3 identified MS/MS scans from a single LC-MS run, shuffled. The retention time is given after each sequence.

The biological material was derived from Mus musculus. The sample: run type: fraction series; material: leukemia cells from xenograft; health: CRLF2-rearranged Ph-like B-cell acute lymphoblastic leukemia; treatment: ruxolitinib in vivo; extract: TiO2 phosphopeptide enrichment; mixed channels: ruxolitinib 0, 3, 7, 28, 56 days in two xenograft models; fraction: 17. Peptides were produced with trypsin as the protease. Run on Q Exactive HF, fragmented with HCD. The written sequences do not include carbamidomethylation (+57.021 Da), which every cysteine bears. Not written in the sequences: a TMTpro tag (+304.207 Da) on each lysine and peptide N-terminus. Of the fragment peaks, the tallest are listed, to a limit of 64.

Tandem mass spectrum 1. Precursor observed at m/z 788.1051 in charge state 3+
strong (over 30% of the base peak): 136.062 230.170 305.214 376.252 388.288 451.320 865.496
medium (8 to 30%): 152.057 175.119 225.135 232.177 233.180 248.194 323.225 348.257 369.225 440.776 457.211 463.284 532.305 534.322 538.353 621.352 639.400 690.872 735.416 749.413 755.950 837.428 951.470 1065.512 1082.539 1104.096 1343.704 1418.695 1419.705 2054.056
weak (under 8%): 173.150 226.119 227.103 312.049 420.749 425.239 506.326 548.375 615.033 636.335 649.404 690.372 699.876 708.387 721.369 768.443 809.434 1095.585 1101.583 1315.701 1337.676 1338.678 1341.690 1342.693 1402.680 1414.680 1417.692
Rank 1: ASASSENNKPETSK (confident)
Assignments: 305.21 (intact tag) | 348.26 (a1) | 376.25 (b1) | 451.32 (y1) | 463.28 (b2) | 506.33 (a3) | 534.32 (b3) | 538.35 (y2) | 621.35 (b4) | 639.40 (y3) | 649.40 (y6^2+) | 690.37 (b5-H2O) | 708.39 (b5) | 749.41 (b9^2+) | 768.44 (y4) | 809.43 (a6) | 837.43 (b6) | 865.50 (y5) | 951.47 (b7) | 1065.51 (b8)
RT: 30.4 min

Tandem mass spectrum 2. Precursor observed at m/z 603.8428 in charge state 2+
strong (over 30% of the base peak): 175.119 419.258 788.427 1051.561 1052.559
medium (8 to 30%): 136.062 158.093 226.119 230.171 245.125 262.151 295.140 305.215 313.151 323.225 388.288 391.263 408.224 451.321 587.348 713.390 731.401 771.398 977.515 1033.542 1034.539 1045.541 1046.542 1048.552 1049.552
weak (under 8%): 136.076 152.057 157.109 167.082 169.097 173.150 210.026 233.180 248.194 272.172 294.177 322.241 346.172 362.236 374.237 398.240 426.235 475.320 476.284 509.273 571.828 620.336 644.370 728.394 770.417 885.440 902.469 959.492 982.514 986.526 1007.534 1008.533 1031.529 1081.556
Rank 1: NPAGSITSR (confident)
Assignments: 157.11 (y1-H2O) | 158.09 (y1-NH3) | 175.12 (y1) | 226.12 (internal PAG) | 245.13 (y2-NH3) | 262.15 (y2) | 305.22 (intact tag) | 313.15 (internal PAGS) | 346.17 (y3-NH3) | 391.26 (a1) | 419.26 (b1) | 426.24 (internal PAGSI) | 476.28 (y4) | 587.35 (b3) | 620.34 (y6) | 644.37 (b4) | 713.39 (b5-H2O) | 731.40 (b5) | 770.42 (y8-H2O) | 771.40 (y8-NH3) | 788.43 (y8)
RT: 24.5 min

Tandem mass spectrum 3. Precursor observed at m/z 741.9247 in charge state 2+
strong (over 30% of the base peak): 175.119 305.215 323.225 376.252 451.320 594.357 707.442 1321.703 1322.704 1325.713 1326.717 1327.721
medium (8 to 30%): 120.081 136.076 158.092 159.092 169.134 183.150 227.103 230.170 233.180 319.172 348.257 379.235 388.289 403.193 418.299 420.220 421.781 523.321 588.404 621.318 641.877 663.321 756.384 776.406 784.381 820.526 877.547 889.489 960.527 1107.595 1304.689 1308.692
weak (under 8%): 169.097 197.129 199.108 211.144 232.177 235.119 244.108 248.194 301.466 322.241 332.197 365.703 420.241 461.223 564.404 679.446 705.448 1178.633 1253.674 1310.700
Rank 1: AFALLGWTGSR (confident)
Assignments: 120.08 (F immonium) | 158.09 (y1-NH3) | 159.09 (W immonium) | 175.12 (y1) | 305.22 (intact tag) | 319.17 (y3) | 332.20 (internal FAL) | 348.26 (a1) | 376.25 (b1) | 403.19 (y4-NH3) | 420.22 (y4) | 523.32 (b2) | 594.36 (b3) | 663.32 (y6) | 679.45 (a4) | 707.44 (b4) | 776.41 (y7) | 820.53 (b5) | 877.55 (b6) | 889.49 (y8) | 960.53 (y9) | 1107.60 (y10)
RT: 102.5 min